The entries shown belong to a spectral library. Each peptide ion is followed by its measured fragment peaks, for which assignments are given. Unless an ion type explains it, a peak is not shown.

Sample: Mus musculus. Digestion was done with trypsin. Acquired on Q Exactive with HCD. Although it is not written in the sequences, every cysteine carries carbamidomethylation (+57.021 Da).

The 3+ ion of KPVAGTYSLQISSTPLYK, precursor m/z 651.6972
130.087,15(y1-NH3)  136.076,47(imm(Y))  143.119,21(internal VA-CO)  147.113,20(y1)  169.133,8(internal PV-CO)  171.113,14(internal VA)  173.129,23(internal SL-CO)  183.149,11(internal PL-CO)
197.129,34(internal PV)  201.124,17(internal SL)  211.145,16(internal PL)  214.156,20(internal LQ-CO)  242.150,39(internal LQ)  310.179,23(y2)  325.188,8(internal PVAG)  509.788,9(y9-H2O++)
520.315,71(y4)  554.333,13(b6)  621.363,10(y5)  700.379,23(y12++)  708.396,27(y6)  717.395,15(b7)  786.416,30(b8-H2O)  795.426,100(y7)
804.428,46(b8)  908.516,53(y8)  917.511,32(b9)  1019.548,13(y9-NH3)  1036.567,14(y9)  1045.575,38(b10)
Confidence: very strong

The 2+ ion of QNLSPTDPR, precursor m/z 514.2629
158.092,4(y1-NH3)  173.128,5(internal LS-CO)  175.119,15(y1)  183.113,2(internal LS-H2O)  201.123,3(internal LS)  225.098,7(b2-H2O)  226.082,6(b2-NH3)  243.109,6(b2)
255.144,4(y2-NH3)  272.171,100(y2)  296.126,3(internal PTD-H2O)  314.135,4(internal PTD)  338.183,4(b3-H2O)  339.166,4(b3-NH3)  356.194,3(b3)  401.170,4(internal SPTD)
425.213,4(b4-H2O)  426.196,4(b4-NH3)  443.226,3(b4)  585.300,12(y5)  672.330,8(y6)  738.350,7(b7-H2O)  785.409,3(y7)
Confidence: very strong

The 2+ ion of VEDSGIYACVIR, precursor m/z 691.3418
136.076,13(imm(Y))  175.119,21(y1)  201.123,63(a2)  203.066,4(internal DS)  217.081,3(internal ED-CO)  227.066,3(internal ED-H2O)  229.118,41(b2)  242.076,7(internal DSG-H2O)
245.076,8(internal ED)  258.145,5(internal SGI)  260.088,5(internal DSG)  288.202,6(y2)  314.098,5(internal EDS-H2O)  332.109,2(internal EDS)  344.144,15(b3)  373.173,6(internal DSGI)
387.272,4(y3)  389.131,4(internal EDSG)  395.138,2(internal YAC)  431.177,3(b4)  460.203,3(a5)  470.186,3(b5-H2O)  488.198,7(b5)  494.208,4(internal YACV)
547.303,13(y4)  573.286,6(a6)  583.273,2(b6-H2O)  601.285,2(b6)  618.339,35(y5)  764.377,2(y6-NH3)  781.401,100(y6)  894.486,15(y7)
951.507,36(y8)  1038.540,33(y9)  1135.558,5(y10-H2O)  1153.566,63(y10)  1282.609,10(y11)
Confidence: very strong

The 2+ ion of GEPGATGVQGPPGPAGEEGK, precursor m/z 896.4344
147.114,10(y1)  155.082,31(internal PG)  159.077,11(a2)  187.109,15(y2-NH3)  204.135,29(y2)  226.119,56(internal PGA)  283.141,9(internal QGP)  309.158,18(internal GPPG)
315.168,13(y3-H2O)  327.169,22(internal PGAT)  333.179,11(y3)  384.190,17(a5)  412.184,15(b5)  483.260,28(internal PGATGV)  513.230,8(b6)  519.244,26(y5)
651.315,17(b8-H2O)  669.330,11(b8)  687.336,23(y7)  744.357,16(y8)  803.401,16(y18++)  841.408,30(y9)  854.403,12(b10)  920.457,9(y10-H2O)
938.464,75(y10)  977.478,10(y11-H2O)  995.484,100(y11)  1106.519,49(y12-NH3)  1123.545,23(y12)  1279.636,29(y14)  1380.684,26(y15)
Confidence: very strong